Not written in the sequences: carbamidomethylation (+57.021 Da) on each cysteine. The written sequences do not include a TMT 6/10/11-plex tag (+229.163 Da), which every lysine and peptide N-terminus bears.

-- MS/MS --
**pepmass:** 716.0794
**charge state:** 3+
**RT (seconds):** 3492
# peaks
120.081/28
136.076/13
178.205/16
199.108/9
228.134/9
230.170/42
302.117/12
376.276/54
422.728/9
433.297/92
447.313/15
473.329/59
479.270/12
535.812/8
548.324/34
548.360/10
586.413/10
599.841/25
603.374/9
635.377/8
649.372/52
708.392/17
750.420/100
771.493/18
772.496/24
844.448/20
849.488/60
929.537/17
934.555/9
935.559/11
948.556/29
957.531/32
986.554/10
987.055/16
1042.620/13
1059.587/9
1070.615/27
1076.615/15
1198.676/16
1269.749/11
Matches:
#1 RP(ox)NSGSLIQVVTTDGK [0.70]
#2 anything else [0.30]
Precursor neutral mass: 2145.216 Da
Ions assigned:
376.276: y1 +K
433.297: y2 +G
548.324: y3 +D
649.372: y4 +T
750.420: y5 +T
849.488: y6 +V
948.556: y7 +V
1076.615: y8 +Q
844.448: b6
422.728: b6 2+
957.531: b7 +L
479.270: b7 2+
1070.615: b8 +I
535.812: b8 2+
1198.676: b9 +Q
599.841: b9 2+
1059.587: y8-NH3
929.537: a7
1042.620: a8
228.134: internal QV
230.170: tag ion

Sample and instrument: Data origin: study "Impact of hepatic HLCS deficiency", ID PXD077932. Sample origin: Mus musculus. Sample conditions: run type: fraction series; material: liver; genotype: Hlcs floxed; time: 24 h fasted; tmt mix: eGFP-injected control and iCre-injected Hlcs liver knockout; fraction: 13. Protein cleavage by trypsin. The measurements used Orbitrap Fusion Lumos as the mass spectrometer and HCD for fragmentation.